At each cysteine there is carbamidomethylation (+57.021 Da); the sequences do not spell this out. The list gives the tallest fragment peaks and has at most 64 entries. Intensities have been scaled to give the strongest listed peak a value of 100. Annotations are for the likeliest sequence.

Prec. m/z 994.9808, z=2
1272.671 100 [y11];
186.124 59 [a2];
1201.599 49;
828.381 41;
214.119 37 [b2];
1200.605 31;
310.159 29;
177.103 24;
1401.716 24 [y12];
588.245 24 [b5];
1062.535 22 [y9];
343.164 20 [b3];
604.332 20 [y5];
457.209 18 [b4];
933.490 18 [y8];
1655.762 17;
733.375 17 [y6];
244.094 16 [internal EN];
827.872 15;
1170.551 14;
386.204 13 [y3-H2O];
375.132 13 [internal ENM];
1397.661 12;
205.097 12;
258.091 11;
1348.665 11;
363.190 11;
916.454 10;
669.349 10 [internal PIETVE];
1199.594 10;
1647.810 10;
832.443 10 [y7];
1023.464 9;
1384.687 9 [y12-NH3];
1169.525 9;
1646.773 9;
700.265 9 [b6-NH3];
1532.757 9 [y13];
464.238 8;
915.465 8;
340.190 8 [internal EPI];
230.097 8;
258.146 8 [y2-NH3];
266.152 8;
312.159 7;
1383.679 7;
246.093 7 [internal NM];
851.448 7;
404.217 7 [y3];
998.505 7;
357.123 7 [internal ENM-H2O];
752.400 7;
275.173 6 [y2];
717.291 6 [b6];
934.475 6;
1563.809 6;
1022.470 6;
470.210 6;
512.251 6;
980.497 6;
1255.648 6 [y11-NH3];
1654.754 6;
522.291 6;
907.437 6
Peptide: NVENMEPIETVESIEQK
Estimated probability: 99%
Other possibilities: none close
Calculated mass: 1987.9408 Da | Explained intensity: 52% | Cleavages seen: 12 of 16 | Residues whose order the peaks leave open: N1-V2, P7-I8, S13-I14, Q16-K17
Apparently also in the isolation window: GFEPCGGLFDSNELTSEK (2+, m/z 993.95): b2 205.097, y3 363.190, y4 464.238, y8 907.437, y9 1022.470

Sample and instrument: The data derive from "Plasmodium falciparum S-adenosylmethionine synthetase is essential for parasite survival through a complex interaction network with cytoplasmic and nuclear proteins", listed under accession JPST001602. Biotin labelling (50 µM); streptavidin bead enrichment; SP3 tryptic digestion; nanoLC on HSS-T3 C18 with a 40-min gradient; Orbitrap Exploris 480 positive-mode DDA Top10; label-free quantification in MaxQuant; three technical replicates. Recorded for this sample: organism: Plasmodium falciparum; strain: NF54; extract: streptavidin pull-down of biotinylated proteins; method: nanoLC-MS/MS Orbitrap Exploris 480 DDA positive mode. Enzyme: trypsin. The method of fragmentation was HCD.